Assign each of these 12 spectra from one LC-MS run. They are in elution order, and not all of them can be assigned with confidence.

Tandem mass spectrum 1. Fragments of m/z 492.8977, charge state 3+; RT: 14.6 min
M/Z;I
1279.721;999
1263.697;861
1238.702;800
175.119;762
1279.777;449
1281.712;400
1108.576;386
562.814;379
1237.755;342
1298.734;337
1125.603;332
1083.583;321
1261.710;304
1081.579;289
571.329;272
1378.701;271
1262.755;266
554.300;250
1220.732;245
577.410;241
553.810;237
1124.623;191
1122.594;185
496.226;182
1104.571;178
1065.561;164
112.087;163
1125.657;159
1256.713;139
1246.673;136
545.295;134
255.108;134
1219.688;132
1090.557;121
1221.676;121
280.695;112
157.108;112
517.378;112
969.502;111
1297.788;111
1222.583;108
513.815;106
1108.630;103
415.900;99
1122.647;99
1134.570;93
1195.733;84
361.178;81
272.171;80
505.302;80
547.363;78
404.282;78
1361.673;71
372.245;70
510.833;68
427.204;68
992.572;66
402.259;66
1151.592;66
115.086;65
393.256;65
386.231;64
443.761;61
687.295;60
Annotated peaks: {"y1 +R": 175.12, "y3 +HD": 427.20, "b1 +[+304.2071]-V": 404.28, "b2++ +R": 280.70, "y1-H2O": 157.11, "y4-H3PO4": 496.23, "b4-H3PO4++": 393.26, "b6-H3PO4++": 545.30, "immonium R-NH3": 112.09}
Plausible peptides:
1. [+304.2071]-VRS[+79.9663]RS[+79.9663]HDR (0.85)
Mods: a TMTpro tag on the N-terminus, phosphorylation on S3 and phosphorylation on S5 | Bond coverage: 4 of 7 | Source protein: Peptidyl-prolyl cis-trans isomerase G (Ppig, A2AR02) | Protein positions: 574-581

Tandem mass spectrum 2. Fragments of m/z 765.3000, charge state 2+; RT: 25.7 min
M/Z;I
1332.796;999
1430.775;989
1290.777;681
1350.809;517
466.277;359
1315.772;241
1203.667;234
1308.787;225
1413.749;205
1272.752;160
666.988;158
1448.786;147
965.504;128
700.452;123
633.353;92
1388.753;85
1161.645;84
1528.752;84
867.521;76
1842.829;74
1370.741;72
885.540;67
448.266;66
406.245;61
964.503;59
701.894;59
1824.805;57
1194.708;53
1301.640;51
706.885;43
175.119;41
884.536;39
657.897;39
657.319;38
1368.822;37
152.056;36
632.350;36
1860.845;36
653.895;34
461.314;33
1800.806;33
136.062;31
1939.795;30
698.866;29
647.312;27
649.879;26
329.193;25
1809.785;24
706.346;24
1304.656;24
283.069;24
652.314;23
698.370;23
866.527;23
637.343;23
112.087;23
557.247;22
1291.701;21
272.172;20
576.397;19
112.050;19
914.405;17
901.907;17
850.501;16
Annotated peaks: none made
Plausible peptides: not identified

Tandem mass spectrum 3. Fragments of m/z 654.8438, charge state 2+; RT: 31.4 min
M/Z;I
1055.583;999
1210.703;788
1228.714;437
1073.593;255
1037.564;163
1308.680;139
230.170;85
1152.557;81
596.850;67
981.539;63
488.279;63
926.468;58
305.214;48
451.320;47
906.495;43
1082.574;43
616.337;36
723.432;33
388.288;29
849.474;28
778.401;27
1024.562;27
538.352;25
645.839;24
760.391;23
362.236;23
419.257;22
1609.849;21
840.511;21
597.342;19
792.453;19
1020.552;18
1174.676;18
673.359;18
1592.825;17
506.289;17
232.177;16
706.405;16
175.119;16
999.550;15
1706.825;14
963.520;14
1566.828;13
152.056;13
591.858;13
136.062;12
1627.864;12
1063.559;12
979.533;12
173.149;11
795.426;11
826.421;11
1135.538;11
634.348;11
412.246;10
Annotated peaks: {"y1 +K[+304.2071]": 451.32, "y2 +S": 538.35, "y4 +QG": 723.43, "b1 +[+304.2071]-G": 362.24, "b2 +G": 419.26, "y4-NH3": 706.41, "y5-H3PO4": 792.45, "y6-H3PO4": 849.47, "b3-H3PO4": 488.28, "b4-H3PO4": 616.34, "b5-H3PO4": 673.36, "b6-H3PO4": 760.39, "parent-H2O++": 645.84, "parent": 1308.68, "whole tag": 305.21}
Plausible peptides:
1. [+304.2071]-GGS[+79.9663]QGSK[+304.2071] (0.80)

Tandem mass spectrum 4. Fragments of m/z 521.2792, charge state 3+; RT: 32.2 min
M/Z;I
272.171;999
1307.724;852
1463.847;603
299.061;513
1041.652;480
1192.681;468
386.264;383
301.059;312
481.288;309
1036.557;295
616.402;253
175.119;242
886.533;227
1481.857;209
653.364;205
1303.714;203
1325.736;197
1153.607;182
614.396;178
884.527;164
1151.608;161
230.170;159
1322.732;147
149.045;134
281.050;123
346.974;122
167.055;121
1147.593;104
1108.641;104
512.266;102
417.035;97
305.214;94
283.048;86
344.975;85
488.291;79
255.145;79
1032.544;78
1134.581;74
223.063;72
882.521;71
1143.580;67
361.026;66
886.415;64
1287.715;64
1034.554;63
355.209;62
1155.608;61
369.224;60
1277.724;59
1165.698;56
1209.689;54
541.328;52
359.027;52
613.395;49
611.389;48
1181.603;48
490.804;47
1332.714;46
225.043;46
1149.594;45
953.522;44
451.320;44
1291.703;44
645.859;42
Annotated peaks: {"y1 +R": 175.12, "y2 +P": 272.17, "b3++ +[+304.2071]-K[+304.2071]EN": 490.80, "y2-NH3": 255.15, "y3-H3PO4": 355.21, "b5-H3PO4": 1192.68, "whole tag": 305.21}
Plausible peptides:
1. [+304.2071]-K[+304.2071]ENET[+79.9663]PR (0.75)

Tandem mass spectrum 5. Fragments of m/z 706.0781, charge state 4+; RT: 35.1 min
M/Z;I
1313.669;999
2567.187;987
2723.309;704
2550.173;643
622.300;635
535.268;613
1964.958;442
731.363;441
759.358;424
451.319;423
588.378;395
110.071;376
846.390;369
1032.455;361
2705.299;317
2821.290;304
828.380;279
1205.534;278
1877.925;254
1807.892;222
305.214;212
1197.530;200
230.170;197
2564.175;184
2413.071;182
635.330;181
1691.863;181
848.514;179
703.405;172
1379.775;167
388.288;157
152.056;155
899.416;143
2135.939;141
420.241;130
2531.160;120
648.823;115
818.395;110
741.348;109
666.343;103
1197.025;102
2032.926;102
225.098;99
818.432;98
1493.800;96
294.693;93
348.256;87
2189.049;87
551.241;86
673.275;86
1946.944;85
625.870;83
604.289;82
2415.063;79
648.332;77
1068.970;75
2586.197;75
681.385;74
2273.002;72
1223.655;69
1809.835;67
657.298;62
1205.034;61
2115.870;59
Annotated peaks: none made
Plausible peptides: not identified

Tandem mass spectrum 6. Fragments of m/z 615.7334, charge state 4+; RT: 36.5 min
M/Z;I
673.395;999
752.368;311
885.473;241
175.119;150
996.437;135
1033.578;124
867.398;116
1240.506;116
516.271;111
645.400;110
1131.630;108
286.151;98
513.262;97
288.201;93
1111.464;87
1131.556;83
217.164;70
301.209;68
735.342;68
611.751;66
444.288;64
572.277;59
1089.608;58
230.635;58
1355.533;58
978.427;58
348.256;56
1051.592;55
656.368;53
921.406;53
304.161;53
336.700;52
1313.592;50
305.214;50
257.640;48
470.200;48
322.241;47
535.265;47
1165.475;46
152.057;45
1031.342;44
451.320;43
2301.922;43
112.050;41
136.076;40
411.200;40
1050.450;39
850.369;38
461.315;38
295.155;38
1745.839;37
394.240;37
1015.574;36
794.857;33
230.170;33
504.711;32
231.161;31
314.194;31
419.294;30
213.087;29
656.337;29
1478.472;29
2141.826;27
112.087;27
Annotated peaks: none made
Plausible peptides: no peptide assigned

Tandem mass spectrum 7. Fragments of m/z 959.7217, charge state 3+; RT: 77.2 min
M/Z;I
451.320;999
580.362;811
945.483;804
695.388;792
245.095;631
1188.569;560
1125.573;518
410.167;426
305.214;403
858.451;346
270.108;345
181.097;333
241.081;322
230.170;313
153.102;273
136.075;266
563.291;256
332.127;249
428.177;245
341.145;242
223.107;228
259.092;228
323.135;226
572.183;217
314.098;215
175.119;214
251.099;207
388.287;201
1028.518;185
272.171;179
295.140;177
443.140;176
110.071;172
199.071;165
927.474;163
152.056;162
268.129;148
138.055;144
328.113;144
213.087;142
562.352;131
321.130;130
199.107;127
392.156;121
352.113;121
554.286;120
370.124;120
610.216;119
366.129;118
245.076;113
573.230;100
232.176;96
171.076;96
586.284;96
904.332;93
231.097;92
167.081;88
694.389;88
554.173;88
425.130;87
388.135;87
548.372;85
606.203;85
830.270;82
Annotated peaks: none made
Plausible peptides: no confident match

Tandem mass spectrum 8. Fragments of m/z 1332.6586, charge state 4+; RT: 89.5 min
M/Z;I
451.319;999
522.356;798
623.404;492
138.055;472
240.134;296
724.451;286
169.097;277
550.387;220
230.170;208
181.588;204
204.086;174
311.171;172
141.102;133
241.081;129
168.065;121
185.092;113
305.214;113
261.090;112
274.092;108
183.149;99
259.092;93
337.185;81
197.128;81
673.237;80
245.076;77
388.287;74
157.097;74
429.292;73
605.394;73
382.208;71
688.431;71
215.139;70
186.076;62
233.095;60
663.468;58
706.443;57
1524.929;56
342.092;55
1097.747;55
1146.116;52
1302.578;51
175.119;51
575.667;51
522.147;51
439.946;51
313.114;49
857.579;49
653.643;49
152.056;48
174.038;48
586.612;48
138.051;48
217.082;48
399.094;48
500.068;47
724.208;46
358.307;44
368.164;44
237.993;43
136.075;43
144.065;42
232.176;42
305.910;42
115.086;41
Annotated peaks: none made
Plausible peptides: none found

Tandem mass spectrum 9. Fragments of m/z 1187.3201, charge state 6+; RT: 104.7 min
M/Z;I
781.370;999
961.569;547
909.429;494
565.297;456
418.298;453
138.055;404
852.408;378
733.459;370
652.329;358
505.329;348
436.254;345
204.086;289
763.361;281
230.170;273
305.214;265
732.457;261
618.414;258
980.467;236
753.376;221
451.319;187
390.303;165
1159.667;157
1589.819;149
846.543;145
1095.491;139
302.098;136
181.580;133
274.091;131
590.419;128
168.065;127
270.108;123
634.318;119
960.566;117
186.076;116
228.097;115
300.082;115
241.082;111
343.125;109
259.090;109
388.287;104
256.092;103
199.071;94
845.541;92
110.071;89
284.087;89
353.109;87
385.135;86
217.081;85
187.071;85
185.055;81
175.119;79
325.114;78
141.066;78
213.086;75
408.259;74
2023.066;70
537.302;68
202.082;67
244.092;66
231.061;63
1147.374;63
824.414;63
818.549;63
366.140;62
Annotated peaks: none made
Plausible peptides: no confident match

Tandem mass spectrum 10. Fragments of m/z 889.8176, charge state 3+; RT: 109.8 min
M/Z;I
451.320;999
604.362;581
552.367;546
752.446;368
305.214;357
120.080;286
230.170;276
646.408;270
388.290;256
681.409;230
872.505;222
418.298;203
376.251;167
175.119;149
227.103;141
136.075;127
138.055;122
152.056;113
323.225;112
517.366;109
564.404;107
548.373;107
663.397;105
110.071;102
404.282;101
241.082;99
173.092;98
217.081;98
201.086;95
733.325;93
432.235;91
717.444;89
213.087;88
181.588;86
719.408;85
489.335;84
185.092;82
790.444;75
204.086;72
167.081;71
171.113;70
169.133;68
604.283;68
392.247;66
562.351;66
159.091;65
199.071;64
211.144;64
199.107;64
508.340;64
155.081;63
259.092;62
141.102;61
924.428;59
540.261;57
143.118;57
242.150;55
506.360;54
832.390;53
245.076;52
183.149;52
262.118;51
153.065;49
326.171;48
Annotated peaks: none made
Plausible peptides: no peptide assigned

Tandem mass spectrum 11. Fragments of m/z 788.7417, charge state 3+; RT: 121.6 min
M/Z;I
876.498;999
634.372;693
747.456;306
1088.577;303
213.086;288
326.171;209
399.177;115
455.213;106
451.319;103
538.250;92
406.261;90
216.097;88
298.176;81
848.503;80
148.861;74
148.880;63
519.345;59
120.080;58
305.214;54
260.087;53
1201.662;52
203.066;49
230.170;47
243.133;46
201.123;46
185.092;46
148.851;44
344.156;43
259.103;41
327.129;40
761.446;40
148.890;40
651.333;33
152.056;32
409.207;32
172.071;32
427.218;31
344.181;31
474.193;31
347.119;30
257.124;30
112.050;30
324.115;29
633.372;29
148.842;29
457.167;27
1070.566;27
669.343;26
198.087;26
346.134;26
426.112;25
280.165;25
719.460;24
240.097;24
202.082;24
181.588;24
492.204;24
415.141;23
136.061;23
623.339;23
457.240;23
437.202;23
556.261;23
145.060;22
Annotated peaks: {"y5": 492.20, "b1 +[+304.2071]-T": 406.26, "b2 +I": 519.35, "b3 +D": 634.37, "b4 +I": 747.46, "b5 +E": 876.50, "b7 +PD": 1088.58, "b8 +I": 1201.66, "y2-H2O": 202.08, "y2-NH3": 203.07, "y3-H2O": 259.10, "y3-NH3": 260.09, "y4-H2O": 346.13, "y4-NH3": 347.12, "y5-H2O": 474.19, "b7-H2O": 1070.57, "a4": 719.46, "a5": 848.50, "int. SG": 145.06, "int. GN": 172.07, "int. PD-CO": 185.09, "int. SQ-H2O": 198.09, "int. LS": 201.12, "int. PD": 213.09, "int. SQ": 216.10, "int. IE": 243.13, "int. QQ": 257.12, "int. PDI": 326.17, "int. SQQ": 344.16, "int. IET": 344.18, "int. DIEP": 455.21, "int. LSQQ": 457.24, "int. PDIET": 556.26, "int. PDIETL": 669.34, "whole tag": 305.21}
Plausible peptides:
1. [+304.2071]-TIDIEPDIETLLSQQSGNS (0.90)
Mods: a TMTpro tag on the N-terminus | Bond coverage: 8 of 18 | Source protein: Glutathione peroxidase 1 (Gpx1, P11352) | Protein positions: 183-201

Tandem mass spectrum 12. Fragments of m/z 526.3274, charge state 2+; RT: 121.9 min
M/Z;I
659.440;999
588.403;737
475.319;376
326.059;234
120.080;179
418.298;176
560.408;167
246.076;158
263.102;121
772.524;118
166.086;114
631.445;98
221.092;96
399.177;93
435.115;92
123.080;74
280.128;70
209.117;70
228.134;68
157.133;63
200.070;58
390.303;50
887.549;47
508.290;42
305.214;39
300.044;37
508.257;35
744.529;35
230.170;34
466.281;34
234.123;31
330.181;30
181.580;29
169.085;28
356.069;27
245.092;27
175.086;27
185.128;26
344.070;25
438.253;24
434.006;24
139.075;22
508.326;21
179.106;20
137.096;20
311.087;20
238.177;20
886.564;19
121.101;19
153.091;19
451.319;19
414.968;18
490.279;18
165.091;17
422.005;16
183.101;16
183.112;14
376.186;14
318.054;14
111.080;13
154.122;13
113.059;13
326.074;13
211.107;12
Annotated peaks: none made
Plausible peptides: unassigned

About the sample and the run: Sampled organism(s): Mus musculus. Sample details: material: chondrocytes; extract: phosphopeptide enriched (Fe-NTA); fraction: 08. Cleaved with trypsin. Mass spectrometer used: Orbitrap Fusion Lumos.